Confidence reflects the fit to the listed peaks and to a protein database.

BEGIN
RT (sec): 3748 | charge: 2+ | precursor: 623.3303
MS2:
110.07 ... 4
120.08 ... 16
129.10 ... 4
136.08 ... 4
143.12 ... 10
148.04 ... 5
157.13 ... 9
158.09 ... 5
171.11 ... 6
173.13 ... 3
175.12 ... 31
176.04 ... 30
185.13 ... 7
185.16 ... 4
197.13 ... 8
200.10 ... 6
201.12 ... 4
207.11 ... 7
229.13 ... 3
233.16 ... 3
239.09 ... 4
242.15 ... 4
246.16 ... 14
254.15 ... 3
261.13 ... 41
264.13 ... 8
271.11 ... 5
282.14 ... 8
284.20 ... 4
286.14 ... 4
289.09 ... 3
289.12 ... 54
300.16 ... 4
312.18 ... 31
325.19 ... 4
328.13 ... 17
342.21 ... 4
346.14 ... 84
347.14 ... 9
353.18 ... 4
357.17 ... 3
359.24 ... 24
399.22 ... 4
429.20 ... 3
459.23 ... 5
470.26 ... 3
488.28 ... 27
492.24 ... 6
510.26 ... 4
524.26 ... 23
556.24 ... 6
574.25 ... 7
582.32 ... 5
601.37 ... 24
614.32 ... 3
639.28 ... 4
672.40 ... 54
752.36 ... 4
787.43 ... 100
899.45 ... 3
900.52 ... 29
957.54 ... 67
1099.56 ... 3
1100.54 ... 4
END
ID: (+27.99)-M(+15.99)LGLDALELAR
Conf.: 85%
Modified residues: formylation on the N-terminus and oxidation on M1 | Theoretical neutral mass: 1244.6435 Da | Matched intensity: 79% | Backbone bonds with an ion: 10 of 10 | Observed mass: 1244.646 Da | Residues whose order the peaks leave open: none
Matched peaks:
* 143.12 = LG-CO internal
* 148.04 = a1
* 157.13 = AL-CO internal
* 158.09 = y1-NH3
* 171.11 = LG internal
* 175.12 = y1
* 176.04 = b1
* 185.13 = AL internal
* 229.13 = y2-NH3
* 246.16 = y2
* 261.13 = a2
* 271.11 = b2-H2O
* 282.14 = b3-CH4SO
* 284.20 = LGL internal
* 286.14 = GLD internal
* 289.12 = b2
* 300.16 = LDA internal
* 328.13 = b3-H2O
* 342.21 = y3-NH3
* 346.14 = b3
* 357.17 = GLDA internal
* 359.24 = y3
* 399.22 = LGLD internal
* 429.20 = DALE internal
* 459.23 = b4
* 470.26 = y9-H2O^2
* 488.28 = y4
* 510.26 = b5-CH4SO
* 556.24 = b5-H2O
* 574.25 = b5
* 601.37 = y5
* 614.32 = prec-H2O^2
* 672.40 = y6
* 787.43 = y7
* 900.52 = y8
* 957.54 = y9

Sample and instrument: Enzyme used for proteolysis: trypsin. Fragmentation: HCD; instrument: Q Exactive.